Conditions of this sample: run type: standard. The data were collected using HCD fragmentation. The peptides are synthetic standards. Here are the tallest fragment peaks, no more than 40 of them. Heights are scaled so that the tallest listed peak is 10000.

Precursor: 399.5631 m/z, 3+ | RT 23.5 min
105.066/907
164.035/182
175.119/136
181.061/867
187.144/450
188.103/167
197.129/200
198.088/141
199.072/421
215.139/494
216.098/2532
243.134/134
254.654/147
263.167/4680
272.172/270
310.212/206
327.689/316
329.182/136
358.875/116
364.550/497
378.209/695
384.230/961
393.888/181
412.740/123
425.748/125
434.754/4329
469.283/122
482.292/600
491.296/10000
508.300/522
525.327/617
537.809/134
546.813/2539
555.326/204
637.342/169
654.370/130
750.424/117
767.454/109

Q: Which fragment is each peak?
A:
491.296 → y8^2+
263.167 → y4^2+
434.754 → y7^2+
546.813 → y9-17^2+
216.098 → b2
384.230 → y6^2+
525.327 → y4
482.292 → y8-18^2+
508.300 → y4-17
215.139 → internal LT
187.144 → internal LT-28
199.072 → b2-17
327.689 → y5^2+
272.172 → y2
555.326 → y9^2+
197.129 → internal LT-18
393.888 → precursor-17^3+
637.342 → y5-17
188.103 → a2
254.654 → y4-17^2+
198.088 → b2-18
329.182 → b3
175.119 → y1
243.134 → internal LE
654.370 → y5
425.748 → y7-18^2+
750.424 → y6-17
767.454 → y6

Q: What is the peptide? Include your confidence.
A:
* SQLTLEPRPR: 99%

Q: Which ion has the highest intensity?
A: At m/z 491.296: y8^2+, corresponding to the last 8 residues (LTLEPRPR), charge 2+.

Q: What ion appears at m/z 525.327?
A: m/z: 525.327 | Ion: y4 | Description: the last 4 residues (PRPR), charge 1+